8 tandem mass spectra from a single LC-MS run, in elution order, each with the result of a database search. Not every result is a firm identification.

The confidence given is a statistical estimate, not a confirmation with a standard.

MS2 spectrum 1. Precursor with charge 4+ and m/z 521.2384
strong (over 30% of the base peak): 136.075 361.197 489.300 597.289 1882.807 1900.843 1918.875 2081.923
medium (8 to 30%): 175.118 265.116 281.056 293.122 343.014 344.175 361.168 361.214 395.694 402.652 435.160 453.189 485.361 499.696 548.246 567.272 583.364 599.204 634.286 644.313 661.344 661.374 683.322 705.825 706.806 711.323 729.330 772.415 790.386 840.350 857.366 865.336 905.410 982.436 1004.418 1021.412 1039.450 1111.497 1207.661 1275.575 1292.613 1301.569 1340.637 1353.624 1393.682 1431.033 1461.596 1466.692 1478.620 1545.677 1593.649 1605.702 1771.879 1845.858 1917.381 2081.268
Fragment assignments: {"175.118": "y1 +R", "361.197": "y2 +W", "489.300": "y3 +K", "661.344": "y5 +GD", "790.386": "y6 +E", "395.694": "y6++", "905.410": "y7 +D", "1353.624": "y10 +YER", "1466.692": "y11 +L", "729.330": "b5", "1021.412": "b7 +YE", "1478.620": "b11", "1593.649": "b12 +D", "344.175": "y2-NH3", "644.313": "y5-NH3", "711.323": "b5-H2O", "1461.596": "b11-NH3", "2081.923": "parent", "136.075": "Y immonium"}
Sequences that fit:
1. [Carbamidomethyl]-YEEHLYERDEGDKWR - 50%
2. YEEH[Carbamidomethyl]LYERDEGDKWR - 10%
3. YE[Carbamidomethyl]EHLYERDEGDKWR - 5%
4. something unlisted - 35%
The site of the modification is ambiguous.
Measured neutral mass: 2080.924 Da

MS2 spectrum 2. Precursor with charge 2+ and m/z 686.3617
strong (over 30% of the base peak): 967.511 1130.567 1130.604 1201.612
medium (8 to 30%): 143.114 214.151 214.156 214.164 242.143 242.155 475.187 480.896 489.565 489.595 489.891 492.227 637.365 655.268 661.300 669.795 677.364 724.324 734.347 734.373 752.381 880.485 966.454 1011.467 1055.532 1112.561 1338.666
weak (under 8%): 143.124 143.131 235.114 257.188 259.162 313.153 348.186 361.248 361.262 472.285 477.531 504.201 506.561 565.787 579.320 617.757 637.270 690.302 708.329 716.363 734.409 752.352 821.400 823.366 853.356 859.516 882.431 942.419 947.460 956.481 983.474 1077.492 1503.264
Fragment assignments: {"361.248": "y3 +TLK", "637.365": "y5 +FE", "752.381": "y6 +D", "880.485": "y7 +K", "967.511": "y8 +S", "1130.567": "y9 +Y", "565.787": "y9++", "1201.612": "y10 +A", "882.431": "b7", "1011.467": "b8 +E", "472.285": "y4-H2O", "734.373": "y6-H2O", "1112.561": "y9-H2O", "214.156": "a2", "677.364": "parent-H2O++"}
Sequences that fit:
1. [Carbamidomethyl]-IAYSKDFETLK - 80%
2. something unlisted - 20%
Measured neutral mass: 1370.709 Da

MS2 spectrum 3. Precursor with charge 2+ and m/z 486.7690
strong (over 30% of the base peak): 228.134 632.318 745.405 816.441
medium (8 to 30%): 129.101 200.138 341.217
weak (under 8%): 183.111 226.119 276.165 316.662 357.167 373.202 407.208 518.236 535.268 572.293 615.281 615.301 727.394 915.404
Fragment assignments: {"276.165": "y2 +TR", "407.208": "y3 +M", "535.268": "y4 +Q", "632.318": "y5 +P", "316.662": "y5++", "745.405": "y6 +L", "373.202": "y6++", "816.441": "y7 +A", "228.134": "b2 +[Carbamidomethyl]-VA", "341.217": "b3 +L", "518.236": "y4-NH3", "615.301": "y5-NH3", "727.394": "y6-H2O", "129.101": "a1", "200.138": "a2", "226.119": "internal PQ"}
Sequences that fit:
1. [Carbamidomethyl]-VALPQMTR - 85%
2. something unlisted - 15%
Theoretical neutral mass: 971.5222 Da; Share of listed intensity explained: 98%; Organism: Saccharomyces cerevisiae; Measured neutral mass: 971.523 Da

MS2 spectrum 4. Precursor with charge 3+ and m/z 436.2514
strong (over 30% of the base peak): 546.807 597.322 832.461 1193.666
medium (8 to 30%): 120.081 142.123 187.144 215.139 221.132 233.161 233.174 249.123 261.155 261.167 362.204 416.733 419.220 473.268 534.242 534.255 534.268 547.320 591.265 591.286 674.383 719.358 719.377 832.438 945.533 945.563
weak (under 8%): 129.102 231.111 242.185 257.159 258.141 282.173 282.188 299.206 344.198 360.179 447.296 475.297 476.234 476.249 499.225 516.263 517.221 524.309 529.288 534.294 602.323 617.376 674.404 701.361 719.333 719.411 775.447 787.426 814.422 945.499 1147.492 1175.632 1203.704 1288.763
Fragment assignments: {"419.220": "y4", "534.255": "y5 +D", "719.377": "y6 +K[Carbamidomethyl]", "832.461": "y7 +L", "416.733": "y7++", "546.807": "y9++ +FI", "1193.666": "y10 +T", "597.322": "y10++", "215.139": "b2 +IT", "362.204": "b3 +F", "475.297": "b4 +I", "945.533": "b8", "473.268": "b8++", "129.102": "y1-H2O", "257.159": "y2-H2O", "258.141": "y2-NH3", "517.221": "y5-NH3", "701.361": "y6-H2O", "1175.632": "y10-H2O", "344.198": "b3-H2O", "187.144": "a2", "447.296": "a4", "231.111": "internal TF-H2O", "249.123": "internal TF", "299.206": "internal LK[Carbamidomethyl]", "120.081": "F immonium"}
Sequences that fit:
1. ITFILK[Carbamidomethyl]DGSQK - 65%
2. ITFILKD[Carbamidomethyl]GSQK - 5%
3. something unlisted - 30%
The site of the modification is ambiguous.
Measured neutral mass: 1305.732 Da

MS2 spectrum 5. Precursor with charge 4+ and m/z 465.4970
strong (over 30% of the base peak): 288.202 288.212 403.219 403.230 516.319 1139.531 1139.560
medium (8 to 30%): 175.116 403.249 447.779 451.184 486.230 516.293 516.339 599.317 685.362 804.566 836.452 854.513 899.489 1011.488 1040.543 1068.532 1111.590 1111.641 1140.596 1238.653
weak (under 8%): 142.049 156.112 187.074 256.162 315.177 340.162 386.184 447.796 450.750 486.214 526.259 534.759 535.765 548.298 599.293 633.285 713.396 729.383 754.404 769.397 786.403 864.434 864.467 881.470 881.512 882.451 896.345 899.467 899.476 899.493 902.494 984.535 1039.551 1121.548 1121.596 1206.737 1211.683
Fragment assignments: {"175.116": "y1 +R", "288.202": "y2 +I", "403.230": "y3 +D", "516.319": "y4 +L", "486.230": "b4", "599.317": "b5 +I", "786.403": "b14++", "340.162": "b3-NH3"}
Sequences that fit:
1. ERAEISM[Carbamidomethyl]LEGAVLDIR - 30%
2. ERAEISMLE[Carbamidomethyl]GAVLDIR - 5%
3. something unlisted - 65%
The site of the modification is ambiguous.
Measured neutral mass: 1857.959 Da

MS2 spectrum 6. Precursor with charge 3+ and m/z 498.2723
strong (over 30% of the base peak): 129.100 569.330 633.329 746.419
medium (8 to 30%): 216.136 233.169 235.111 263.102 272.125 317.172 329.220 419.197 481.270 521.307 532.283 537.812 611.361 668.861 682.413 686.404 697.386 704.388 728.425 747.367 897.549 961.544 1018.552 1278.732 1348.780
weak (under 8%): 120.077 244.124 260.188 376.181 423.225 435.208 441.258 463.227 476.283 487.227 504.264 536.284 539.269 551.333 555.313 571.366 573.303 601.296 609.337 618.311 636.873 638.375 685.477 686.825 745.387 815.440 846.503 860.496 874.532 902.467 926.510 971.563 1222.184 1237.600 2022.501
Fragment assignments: {"536.284": "y4", "633.329": "y5 +P", "317.172": "y5++", "746.419": "y6 +L", "874.532": "y7 +K", "961.544": "y8 +S", "481.270": "y8++", "537.812": "y9++ +L", "611.361": "y10++ +F", "668.861": "y11++ +D", "272.125": "b2 +[Carbamidomethyl]-VD", "419.197": "b3 +F", "532.283": "b4 +L", "860.496": "b7 +SKL", "897.549": "y8-CH4SO", "636.873": "y11-CH4SO++", "601.296": "b5-H2O", "129.100": "a1", "216.136": "internal SK", "329.220": "internal LSK", "463.227": "internal DFLS", "487.227": "internal LPEM[Oxidation]"}
Sequences that fit:
1. [Carbamidomethyl]-VDFLSKLPEM[Oxidation]LK - 50%
2. VD[Carbamidomethyl]FLSKLPEM[Oxidation]LK - 20%
3. something unlisted - 30%
The site of the modification is ambiguous.
Measured neutral mass: 1491.795 Da

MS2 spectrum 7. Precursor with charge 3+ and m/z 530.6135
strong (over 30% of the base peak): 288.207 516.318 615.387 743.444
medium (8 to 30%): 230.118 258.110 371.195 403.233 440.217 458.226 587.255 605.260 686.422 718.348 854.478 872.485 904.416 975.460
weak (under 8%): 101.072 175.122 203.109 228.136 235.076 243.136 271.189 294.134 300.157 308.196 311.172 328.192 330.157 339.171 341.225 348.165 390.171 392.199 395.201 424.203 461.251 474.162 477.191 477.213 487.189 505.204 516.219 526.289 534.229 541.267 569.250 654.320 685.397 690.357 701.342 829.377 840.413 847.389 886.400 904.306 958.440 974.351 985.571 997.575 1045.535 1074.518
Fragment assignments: {"175.122": "y1 +R", "288.207": "y2 +I", "403.233": "y3 +D", "516.318": "y4 +L", "615.387": "y5 +V", "308.196": "y5++", "686.422": "y6 +A", "743.444": "y7 +G", "872.485": "y8 +E", "985.571": "y9 +L", "258.110": "b2 +[Carbamidomethyl]-AE", "371.195": "b3 +I", "458.226": "b4 +S", "605.260": "b5 +M[Oxidation]", "718.348": "b6 +L", "847.389": "b7 +E", "904.416": "b8 +G", "975.460": "b9 +A", "1074.518": "b10 +V", "854.478": "y8-H2O", "440.217": "b4-H2O", "541.267": "b5-CH4SO", "587.255": "b5-H2O", "829.377": "b7-H2O", "840.413": "b8-CH4SO", "886.400": "b8-H2O", "101.072": "a1", "230.118": "a2", "690.357": "a6", "228.136": "internal GAV", "235.076": "internal SM[Oxidation]", "243.136": "internal EI", "300.157": "internal LEG", "390.171": "internal M[Oxidation]LE"}
Sequences that fit:
1. [Carbamidomethyl]-AEISM[Oxidation]LEGAVLDIR - 65%
2. AE[Carbamidomethyl]ISM[Oxidation]LEGAVLDIR - 5%
3. something unlisted - 30%
The site of the modification is ambiguous.
Measured neutral mass: 1588.819 Da

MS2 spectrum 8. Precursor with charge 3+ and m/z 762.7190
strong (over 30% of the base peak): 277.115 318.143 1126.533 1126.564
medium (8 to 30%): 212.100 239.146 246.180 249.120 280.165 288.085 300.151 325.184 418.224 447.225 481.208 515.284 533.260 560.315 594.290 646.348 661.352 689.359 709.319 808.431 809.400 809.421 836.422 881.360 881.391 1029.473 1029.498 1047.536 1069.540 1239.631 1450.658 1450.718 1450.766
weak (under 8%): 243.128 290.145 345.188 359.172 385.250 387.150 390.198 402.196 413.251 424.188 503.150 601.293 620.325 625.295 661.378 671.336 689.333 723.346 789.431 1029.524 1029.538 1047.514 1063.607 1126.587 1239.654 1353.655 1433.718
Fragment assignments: none made
Sequences that fit: unidentified
Measured neutral mass: 2285.135 Da

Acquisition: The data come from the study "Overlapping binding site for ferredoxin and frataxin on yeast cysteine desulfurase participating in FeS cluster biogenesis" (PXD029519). Species in the dataset: Escherichia coli and Saccharomyces cerevisiae. Purified yeast iron-sulfur cluster assembly proteins produced in E. coli were analysed by in-gel digestion and LC-MS/MS. The run confirms the presence of E. coli acyl carrier protein in the NIA complex preparation and identifies degradation products of the Yah1-GST fusion protein. Experimental condition: extract: in-gel trypsin digest. Proteins were cut into peptides with trypsin. Instrument of acquisition: TripleTOF 5600.